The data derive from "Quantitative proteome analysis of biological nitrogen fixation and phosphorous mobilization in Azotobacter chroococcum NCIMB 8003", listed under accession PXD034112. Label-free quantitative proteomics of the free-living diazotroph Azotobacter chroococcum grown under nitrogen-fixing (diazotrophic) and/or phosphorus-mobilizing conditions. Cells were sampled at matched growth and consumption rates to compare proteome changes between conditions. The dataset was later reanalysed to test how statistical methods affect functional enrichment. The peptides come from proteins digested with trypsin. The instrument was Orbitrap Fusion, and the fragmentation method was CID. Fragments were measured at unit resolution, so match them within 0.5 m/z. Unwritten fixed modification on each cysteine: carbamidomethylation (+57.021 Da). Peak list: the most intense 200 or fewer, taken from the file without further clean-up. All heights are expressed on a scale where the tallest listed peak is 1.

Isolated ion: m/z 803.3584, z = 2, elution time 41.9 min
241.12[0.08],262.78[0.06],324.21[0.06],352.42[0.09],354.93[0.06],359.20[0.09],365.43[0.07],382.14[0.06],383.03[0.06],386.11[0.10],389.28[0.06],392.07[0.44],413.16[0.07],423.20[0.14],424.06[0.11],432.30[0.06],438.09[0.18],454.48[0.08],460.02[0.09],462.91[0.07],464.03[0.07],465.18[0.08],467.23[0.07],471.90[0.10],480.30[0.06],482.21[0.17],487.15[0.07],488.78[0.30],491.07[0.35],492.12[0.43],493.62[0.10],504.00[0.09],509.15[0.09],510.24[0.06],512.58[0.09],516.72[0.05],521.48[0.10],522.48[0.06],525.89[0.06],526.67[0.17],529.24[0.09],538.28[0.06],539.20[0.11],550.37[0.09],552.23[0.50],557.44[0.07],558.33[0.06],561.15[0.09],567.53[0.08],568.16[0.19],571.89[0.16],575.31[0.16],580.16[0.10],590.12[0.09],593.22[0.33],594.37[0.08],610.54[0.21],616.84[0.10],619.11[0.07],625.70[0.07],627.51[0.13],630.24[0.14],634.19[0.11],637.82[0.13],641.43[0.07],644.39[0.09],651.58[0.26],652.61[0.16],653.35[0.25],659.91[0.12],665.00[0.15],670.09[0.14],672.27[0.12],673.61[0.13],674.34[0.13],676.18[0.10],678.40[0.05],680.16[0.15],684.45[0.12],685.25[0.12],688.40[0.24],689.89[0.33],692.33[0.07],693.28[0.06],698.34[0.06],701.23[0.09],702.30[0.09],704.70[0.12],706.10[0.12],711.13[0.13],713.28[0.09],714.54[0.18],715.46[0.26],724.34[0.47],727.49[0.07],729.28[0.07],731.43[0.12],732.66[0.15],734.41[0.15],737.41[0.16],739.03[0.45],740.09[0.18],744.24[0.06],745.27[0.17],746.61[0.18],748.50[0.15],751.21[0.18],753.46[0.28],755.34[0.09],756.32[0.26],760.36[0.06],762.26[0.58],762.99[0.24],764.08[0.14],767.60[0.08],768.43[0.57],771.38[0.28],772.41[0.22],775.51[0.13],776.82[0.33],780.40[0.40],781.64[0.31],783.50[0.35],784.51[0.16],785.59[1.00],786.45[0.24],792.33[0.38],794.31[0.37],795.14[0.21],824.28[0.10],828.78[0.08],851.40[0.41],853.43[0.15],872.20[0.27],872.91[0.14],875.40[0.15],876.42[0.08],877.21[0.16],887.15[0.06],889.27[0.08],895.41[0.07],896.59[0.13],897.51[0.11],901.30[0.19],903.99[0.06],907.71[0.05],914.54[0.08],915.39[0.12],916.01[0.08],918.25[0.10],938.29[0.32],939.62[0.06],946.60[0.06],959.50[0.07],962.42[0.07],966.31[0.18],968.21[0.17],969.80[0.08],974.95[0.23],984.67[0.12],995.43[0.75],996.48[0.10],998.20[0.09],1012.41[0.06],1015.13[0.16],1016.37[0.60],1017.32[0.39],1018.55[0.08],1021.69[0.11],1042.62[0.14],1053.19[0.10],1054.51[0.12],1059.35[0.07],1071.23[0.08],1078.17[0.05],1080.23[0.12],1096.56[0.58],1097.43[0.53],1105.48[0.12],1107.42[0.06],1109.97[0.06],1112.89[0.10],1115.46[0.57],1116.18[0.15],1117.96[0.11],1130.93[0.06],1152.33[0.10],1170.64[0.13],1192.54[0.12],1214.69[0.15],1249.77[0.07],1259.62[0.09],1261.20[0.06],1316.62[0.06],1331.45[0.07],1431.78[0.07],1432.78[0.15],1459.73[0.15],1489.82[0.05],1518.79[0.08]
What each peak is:
- y3+ +TM[Oxidation]R, 423.20
- y4+ +E, 552.23
- y6+ +DI, 780.40
- y7+ +A, 851.40
- y8+ +S, 938.29
- y9+ +G, 995.43
- y10+ +T, 1096.56
- y11+ +Y, 1259.62
- y12+ +G, 1316.62
- y13++ +M, 724.34
- b5+, 510.24
- b8+ +TGS, 755.34
- b11+ +ADI, 1054.51
- b5-H2O+, 492.12
- b6-H2O+, 593.22
- a5+, 482.21
- precursor-H2O++, 794.31
- b6-H2O+ iso1, 594.37
- y9+ iso1, 996.48
Candidate peptides:
1) ASMGYTGSADIETM[Oxidation]R, probability 99%
Modifications: oxidation on M14
Molecular formula: C64H104N18O26S2
Precursor error: +13.2 ppm
Explained intensity: 17%
Observed mass: 1604.702 Da